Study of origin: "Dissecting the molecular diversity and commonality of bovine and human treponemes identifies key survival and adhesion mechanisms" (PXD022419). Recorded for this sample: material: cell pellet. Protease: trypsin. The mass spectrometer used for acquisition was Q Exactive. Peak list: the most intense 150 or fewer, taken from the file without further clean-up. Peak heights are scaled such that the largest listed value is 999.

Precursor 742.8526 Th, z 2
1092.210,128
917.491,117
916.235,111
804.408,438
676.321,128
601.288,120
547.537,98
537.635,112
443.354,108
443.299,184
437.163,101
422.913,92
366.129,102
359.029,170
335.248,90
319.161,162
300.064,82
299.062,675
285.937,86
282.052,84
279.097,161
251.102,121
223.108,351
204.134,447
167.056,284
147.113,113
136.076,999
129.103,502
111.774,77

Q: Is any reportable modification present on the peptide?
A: Yes. Reportable: deamidation on N11.

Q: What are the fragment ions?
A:
ion	m/z
y1-H2O	129.103
Imm-Y	136.076
y1	147.113
y2	204.134
int. SY-CO	223.108
int. SY	251.102
int. YD	279.097
y3	319.161
int. SYD	366.129
b4	437.163
y6	676.321
y7	804.408
y8	917.491

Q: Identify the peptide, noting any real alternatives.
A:
#1 ASYDMIKDELN[Deamidated]GK (0.99)